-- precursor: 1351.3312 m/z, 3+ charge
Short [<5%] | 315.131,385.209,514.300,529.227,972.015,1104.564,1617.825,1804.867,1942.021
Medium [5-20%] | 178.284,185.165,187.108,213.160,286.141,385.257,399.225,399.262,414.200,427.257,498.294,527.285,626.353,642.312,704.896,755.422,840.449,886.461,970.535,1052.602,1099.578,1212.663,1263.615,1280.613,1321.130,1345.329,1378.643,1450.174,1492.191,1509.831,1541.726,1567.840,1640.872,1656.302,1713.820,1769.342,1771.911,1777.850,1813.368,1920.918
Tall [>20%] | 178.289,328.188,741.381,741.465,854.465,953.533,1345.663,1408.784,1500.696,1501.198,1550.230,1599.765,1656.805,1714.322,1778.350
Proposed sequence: LVDVAQDLVVTE(me)DDC(cam)GTHEGIMMTPVIEGGDVKEPLR
Probability: 0.85
Other candidates: something else (prob. 0.15)
Modified residues: methylation on E12 and carbamidomethylation on C15 | Chemical formula: C172H283N45O61S3 | Precursor mass error: +3.2 ppm | Share of listed intensity explained: 91% | Bonds covered: 25 of 36 | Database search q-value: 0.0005 | Taxon: Escherichia coli | Order not fixed by the main ion series: L1-V2, C15-T17, H18-E19, G20-I21, P25-V26, G29-D31, V32-K33, P35-R37
Fragment ions:
a2: 185.165
b2: 213.160
int. DVA: 286.141
int. AQD: 315.131
b3: 328.188
int. VDVA: 385.209
y3: 385.257
int. VIEG: 399.225
a4: 399.262
int. DVAQ: 414.200
b4: 427.257
b5: 498.294
y4: 514.300
b6: 626.353
y13²⁺: 704.896
b7: 741.381
y6: 741.465
y14²⁺: 755.422
b8: 854.465
y16²⁺: 886.461
b9: 953.533
y9: 970.535
b10: 1052.602
y10: 1099.578
y20²⁺: 1104.564
y11: 1212.663
y23²⁺: 1263.615
y35³⁺: 1280.613
y24²⁺: 1321.130
parent-H2O³⁺: 1345.329
parent-NH3³⁺: 1345.663
y25²⁺: 1378.643
y13: 1408.784
y26²⁺: 1450.174
y27-NH3²⁺: 1492.191
y27²⁺: 1500.696
y27²⁺ M+1: 1501.198
y14: 1509.831
b28²⁺: 1541.726
y28²⁺: 1550.230
y29²⁺: 1599.765
y15: 1640.872
y30²⁺: 1656.302
y30²⁺ M+1: 1656.805
y31²⁺: 1713.820
y31²⁺ M+1: 1714.322
y32-NH3²⁺: 1769.342
y16: 1771.911
y32²⁺: 1777.850
y32²⁺ M+1: 1778.350
y33-NH3²⁺: 1804.867
y33²⁺: 1813.368
y18: 1942.021

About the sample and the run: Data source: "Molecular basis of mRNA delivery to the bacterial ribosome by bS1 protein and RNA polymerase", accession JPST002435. This one is from Escherichia coli. Sample details: fraction: peptide SEC fraction 5. The proteins had been digested by trypsin. For these measurements the instrument was Orbitrap Fusion Lumos and fragmentation was done by HCD.